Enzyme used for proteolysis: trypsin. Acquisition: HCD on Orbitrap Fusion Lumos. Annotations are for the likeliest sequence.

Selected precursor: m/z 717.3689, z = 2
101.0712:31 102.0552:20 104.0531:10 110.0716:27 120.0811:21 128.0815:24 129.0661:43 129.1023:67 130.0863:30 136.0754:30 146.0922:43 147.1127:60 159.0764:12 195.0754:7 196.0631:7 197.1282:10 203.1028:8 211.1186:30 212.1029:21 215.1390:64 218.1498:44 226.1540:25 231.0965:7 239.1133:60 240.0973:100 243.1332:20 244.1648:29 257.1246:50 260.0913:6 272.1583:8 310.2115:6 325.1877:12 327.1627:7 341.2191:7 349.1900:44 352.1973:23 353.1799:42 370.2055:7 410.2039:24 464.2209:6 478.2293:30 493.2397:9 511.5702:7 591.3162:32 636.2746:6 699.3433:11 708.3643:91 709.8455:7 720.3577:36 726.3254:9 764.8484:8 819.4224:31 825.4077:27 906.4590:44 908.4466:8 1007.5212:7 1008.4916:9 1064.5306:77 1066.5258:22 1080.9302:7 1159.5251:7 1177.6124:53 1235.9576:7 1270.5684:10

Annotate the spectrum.
y1 at 147.11 | y2 at 218.15 | y3 at 349.19 | y4 at 478.23 | y5 at 591.32 | y6 at 720.36 | y7 at 819.42 | y8 at 906.46 | y10 at 1064.53 | y11 at 1177.61 | b2 at 257.12 | b3 at 370.21 | y1-H2O at 129.10 | y1-NH3 at 130.09 | b2-H2O at 239.11 | b2-NH3 at 240.10 | b3-H2O at 352.20 | b3-NH3 at 353.18 | b4-NH3 at 410.20 | b8-H2O at 825.41 | a1 at 101.07 | precursor-H2O^2 at 708.36 | int(GT) at 159.08 | int(EL-CO) at 215.14 | int(EL) at 243.13 | int(LGT) at 272.16 | immonium E at 102.06 | immonium M at 104.05

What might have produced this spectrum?
QQLGTSVELEMAK, very high

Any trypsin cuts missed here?
Zero missed sites.

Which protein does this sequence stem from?
Tropomodulin-3 (Tmod3, Q9JHJ0), residues 295 to 307.